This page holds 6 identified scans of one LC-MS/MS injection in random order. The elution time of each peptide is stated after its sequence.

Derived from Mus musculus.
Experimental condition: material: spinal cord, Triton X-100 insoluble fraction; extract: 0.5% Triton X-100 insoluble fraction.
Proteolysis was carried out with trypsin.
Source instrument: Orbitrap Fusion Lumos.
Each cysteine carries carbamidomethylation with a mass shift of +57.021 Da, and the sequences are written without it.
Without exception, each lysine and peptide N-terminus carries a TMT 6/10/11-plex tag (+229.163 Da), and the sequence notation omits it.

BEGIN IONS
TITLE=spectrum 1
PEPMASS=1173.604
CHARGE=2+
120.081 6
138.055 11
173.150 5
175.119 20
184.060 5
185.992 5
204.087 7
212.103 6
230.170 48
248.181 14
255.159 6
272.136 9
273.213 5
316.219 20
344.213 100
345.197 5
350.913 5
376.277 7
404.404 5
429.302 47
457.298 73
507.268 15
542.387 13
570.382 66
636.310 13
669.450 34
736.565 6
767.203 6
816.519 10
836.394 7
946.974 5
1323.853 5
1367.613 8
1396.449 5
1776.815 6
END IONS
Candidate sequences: {"NIIVFYGSQTGTAEEFANR": "almost certain"}
Peak identities: 120.081 -> immonium F, 175.119 -> y1, 230.170 -> tag ion, 272.136 -> y2-NH3, 316.219 -> a1, 344.213 -> b1, 429.302 -> a2, 457.298 -> b2, 507.268 -> y4, 542.387 -> a3, 570.382 -> b3, 636.310 -> y5, 669.450 -> b4, 816.519 -> b5, 836.394 -> y7, 1367.613 -> y13, 1776.815 -> y16
Elution time: 104.0 minutes

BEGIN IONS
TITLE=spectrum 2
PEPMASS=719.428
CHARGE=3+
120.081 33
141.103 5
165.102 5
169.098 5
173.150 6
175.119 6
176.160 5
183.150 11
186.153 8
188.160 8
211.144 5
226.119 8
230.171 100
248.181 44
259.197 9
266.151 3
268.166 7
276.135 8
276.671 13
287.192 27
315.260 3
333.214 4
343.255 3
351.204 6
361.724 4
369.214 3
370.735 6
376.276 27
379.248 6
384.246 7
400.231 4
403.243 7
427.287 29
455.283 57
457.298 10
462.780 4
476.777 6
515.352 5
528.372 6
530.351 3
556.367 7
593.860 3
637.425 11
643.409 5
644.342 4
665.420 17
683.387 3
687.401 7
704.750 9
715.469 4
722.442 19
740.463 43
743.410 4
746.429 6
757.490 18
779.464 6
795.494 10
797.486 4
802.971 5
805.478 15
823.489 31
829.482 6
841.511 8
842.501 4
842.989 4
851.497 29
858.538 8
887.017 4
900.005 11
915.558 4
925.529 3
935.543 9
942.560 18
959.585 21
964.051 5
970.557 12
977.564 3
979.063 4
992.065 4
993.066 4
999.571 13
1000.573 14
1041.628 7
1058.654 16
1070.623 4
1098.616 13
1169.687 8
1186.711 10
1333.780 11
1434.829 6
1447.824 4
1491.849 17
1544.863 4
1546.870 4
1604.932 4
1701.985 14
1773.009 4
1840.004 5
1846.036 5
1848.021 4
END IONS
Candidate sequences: {"GPAPLGTFQVTTPQRK": "almost certain"}
Peak identities: 120.081 -> immonium F, 141.103 -> int. PA-CO, 169.098 -> int. PA, 183.150 -> int. PL-CO, 211.144 -> int. PL, 226.119 -> int. PQ, 230.171 -> tag ion, 259.197 -> a1, 266.151 -> int. PAP, 268.166 -> int. PLG, 276.135 -> int. FQ, 287.192 -> b1, 369.214 -> int. PLGT, 370.735 -> y4-NH3 2+, 376.276 -> y1, 379.248 -> y4 2+, 384.246 -> b2, 427.287 -> a3, 455.283 -> b3, 515.352 -> y2-NH3, 593.860 -> y8 2+, 637.425 -> a5, 643.409 -> y3-NH3, 644.342 -> int. PLGTFQ, 665.420 -> b5, 722.442 -> b6, 740.463 -> y4-NH3, 746.429 -> y11 2+, 757.490 -> y4, 795.494 -> a7, 802.971 -> y12 2+, 805.478 -> b7-H2O, 823.489 -> b7, 841.511 -> y5-NH3, 842.501 -> y13-H2O 2+, 842.989 -> y13-NH3 2+, 851.497 -> y13 2+, 858.538 -> y5, 887.017 -> y14 2+, 935.543 -> y15 2+, 942.560 -> y6-NH3, 959.585 -> y6, 970.557 -> b8, 1041.628 -> y7-NH3, 1058.654 -> y7, 1070.623 -> a9, 1098.616 -> b9, 1169.687 -> y8-NH3, 1186.711 -> y8, 1333.780 -> y9, 1434.829 -> y10, 1491.849 -> y11, 1604.932 -> y12, 1701.985 -> y13
Elution time: 76.7 minutes

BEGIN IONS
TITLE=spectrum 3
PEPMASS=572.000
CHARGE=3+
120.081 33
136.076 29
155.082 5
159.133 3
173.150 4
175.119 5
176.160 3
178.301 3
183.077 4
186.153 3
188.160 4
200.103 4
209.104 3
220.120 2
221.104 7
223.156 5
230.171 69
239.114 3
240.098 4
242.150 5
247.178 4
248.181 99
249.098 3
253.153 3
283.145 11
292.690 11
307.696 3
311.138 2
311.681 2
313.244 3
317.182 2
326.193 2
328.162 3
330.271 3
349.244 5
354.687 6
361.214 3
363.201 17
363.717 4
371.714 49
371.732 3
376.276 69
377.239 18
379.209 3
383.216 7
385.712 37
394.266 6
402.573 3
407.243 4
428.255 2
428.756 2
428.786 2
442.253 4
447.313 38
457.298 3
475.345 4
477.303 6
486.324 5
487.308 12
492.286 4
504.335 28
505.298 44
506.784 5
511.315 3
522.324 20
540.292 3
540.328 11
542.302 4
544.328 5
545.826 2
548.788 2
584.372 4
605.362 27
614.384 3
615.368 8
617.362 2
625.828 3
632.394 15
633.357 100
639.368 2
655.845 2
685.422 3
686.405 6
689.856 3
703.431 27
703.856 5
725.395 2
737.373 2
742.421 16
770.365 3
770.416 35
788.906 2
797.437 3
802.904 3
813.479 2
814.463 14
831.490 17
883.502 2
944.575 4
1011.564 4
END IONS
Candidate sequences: {"FQQHIQAQQK": "almost certain"}
Peak identities: 120.081 -> immonium F, 200.103 -> int. QA, 230.171 -> tag ion, 242.150 -> int. IQ, 328.162 -> int. QAQ, 349.244 -> a1, 361.214 -> y7 3+, 376.276 -> y1, 377.239 -> b1, 379.209 -> int. QHI, 385.712 -> b4 2+, 442.253 -> b5 2+, 477.303 -> a2, 486.324 -> y2-H2O, 487.308 -> y2-NH3, 504.335 -> y2, 505.298 -> b2, 605.362 -> a3, 614.384 -> y3-H2O, 615.368 -> y3-NH3, 632.394 -> y3, 633.357 -> b3, 685.422 -> y4-H2O, 686.405 -> y4-NH3, 703.431 -> y4, 742.421 -> a4, 770.416 -> b4, 814.463 -> y5-NH3, 831.490 -> y5, 883.502 -> b5, 944.575 -> y6, 1011.564 -> b6
Elution time: 42.0 minutes

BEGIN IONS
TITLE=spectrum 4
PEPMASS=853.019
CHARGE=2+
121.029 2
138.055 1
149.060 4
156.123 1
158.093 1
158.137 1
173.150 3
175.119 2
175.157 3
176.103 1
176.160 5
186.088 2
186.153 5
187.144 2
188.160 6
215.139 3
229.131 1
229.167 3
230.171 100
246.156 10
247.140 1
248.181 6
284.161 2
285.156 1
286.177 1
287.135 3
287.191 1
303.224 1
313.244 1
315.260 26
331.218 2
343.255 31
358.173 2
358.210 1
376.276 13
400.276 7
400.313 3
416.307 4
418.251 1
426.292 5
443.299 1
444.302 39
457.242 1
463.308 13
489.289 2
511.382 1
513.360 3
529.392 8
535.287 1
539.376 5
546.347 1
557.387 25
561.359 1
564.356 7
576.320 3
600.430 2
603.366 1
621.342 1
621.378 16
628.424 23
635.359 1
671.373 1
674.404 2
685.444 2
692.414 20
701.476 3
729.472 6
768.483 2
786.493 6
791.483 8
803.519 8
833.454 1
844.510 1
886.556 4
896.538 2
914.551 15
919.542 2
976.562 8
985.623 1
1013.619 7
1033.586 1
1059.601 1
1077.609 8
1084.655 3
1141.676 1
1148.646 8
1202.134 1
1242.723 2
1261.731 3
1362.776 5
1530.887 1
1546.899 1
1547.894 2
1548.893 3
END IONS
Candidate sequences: {"ITIATGQVAGTSK": "almost certain"}
Peak identities: 158.093 -> int. GQ-CO, 186.088 -> int. GQ, 187.144 -> int. TI-CO, 215.139 -> int. TI, 230.171 -> tag ion, 285.156 -> int. GQV, 286.177 -> int. TIA, 287.135 -> int. TGQ, 315.260 -> a1, 343.255 -> b1, 358.173 -> int. ATGQ, 376.276 -> y1, 416.307 -> a2, 426.292 -> b2-H2O, 444.302 -> b2, 463.308 -> y2, 529.392 -> a3, 539.376 -> b3-H2O, 546.347 -> y3-H2O, 557.387 -> b3, 564.356 -> y3, 600.430 -> a4, 603.366 -> y4-H2O, 621.378 -> y4, 628.424 -> b4, 674.404 -> y5-H2O, 692.414 -> y5, 701.476 -> a5, 729.472 -> b5, 768.483 -> b6-H2O, 786.493 -> b6, 791.483 -> y6, 844.510 -> p-NH3 2+, 886.556 -> a7, 896.538 -> b7-H2O, 914.551 -> b7, 919.542 -> y7, 976.562 -> y8, 985.623 -> a8, 1013.619 -> b8, 1059.601 -> y9-H2O, 1077.609 -> y9, 1084.655 -> b9, 1141.676 -> b10, 1148.646 -> y10, 1242.723 -> b11, 1261.731 -> y11, 1362.776 -> y12
Elution time: 73.4 minutes

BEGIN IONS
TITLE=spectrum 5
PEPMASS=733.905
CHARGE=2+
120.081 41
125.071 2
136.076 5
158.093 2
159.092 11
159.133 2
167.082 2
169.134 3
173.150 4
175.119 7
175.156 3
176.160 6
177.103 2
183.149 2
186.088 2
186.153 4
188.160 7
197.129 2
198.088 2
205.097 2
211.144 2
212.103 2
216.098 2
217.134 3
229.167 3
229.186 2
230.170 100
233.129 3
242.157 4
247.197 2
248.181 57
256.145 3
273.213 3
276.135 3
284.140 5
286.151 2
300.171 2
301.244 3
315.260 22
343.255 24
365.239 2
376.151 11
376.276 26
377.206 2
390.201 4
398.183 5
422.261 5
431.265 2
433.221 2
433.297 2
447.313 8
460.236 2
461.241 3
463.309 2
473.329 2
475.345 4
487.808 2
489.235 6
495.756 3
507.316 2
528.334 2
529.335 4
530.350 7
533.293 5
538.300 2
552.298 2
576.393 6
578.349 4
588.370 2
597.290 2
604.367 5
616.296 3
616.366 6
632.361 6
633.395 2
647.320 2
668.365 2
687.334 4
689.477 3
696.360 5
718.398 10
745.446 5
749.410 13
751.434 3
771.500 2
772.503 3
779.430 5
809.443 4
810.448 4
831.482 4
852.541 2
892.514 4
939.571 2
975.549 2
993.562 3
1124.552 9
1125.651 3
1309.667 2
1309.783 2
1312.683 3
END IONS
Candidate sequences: {"LPYDLWFQR": "highly likely"}
Peak identities: 120.081 -> immonium F, 136.076 -> immonium Y, 158.093 -> y1-NH3, 159.092 -> immonium W, 175.119 -> y1, 230.170 -> tag ion, 286.151 -> y2-NH3, 315.260 -> a1, 343.255 -> b1, 376.151 -> int. PYD, 433.221 -> y3-NH3, 489.235 -> int. PYDL, 718.398 -> b4, 749.410 -> y5, 831.482 -> b5, 1124.552 -> y8
Likely co-fragmented peptide: LWSYLTVK, charge 2, m/z 734.46; its peaks: 376.276 -> y1, 475.345 -> y2, 529.335 -> b2, 576.393 -> y3, 616.366 -> b3, 689.477 -> y4, 779.430 -> b4, 852.541 -> y5, 892.514 -> b5, 939.571 -> y6, 993.562 -> b6, 1125.651 -> y7
Elution time: 110.1 minutes

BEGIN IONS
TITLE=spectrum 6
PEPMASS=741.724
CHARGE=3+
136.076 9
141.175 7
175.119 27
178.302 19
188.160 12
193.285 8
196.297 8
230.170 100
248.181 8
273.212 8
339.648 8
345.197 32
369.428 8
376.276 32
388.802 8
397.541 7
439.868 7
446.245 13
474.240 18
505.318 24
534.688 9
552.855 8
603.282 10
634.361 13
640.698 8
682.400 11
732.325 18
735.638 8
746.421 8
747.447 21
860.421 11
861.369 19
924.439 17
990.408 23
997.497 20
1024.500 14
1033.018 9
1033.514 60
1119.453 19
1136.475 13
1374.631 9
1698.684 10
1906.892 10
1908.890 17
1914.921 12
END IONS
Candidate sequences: {"DEEEEEEKLEEK": "almost certain"}
Peak identities: 230.170 -> tag ion, 345.197 -> b1, 376.276 -> y1, 446.245 -> a2, 474.240 -> b2, 505.318 -> y2, 552.855 -> y5 2+, 603.282 -> b3, 634.361 -> y3, 732.325 -> b4, 746.421 -> y8 2+, 747.447 -> y4, 861.369 -> b5, 924.439 -> b11 2+, 990.408 -> b6, 1119.453 -> b7
Elution time: 77.5 minutes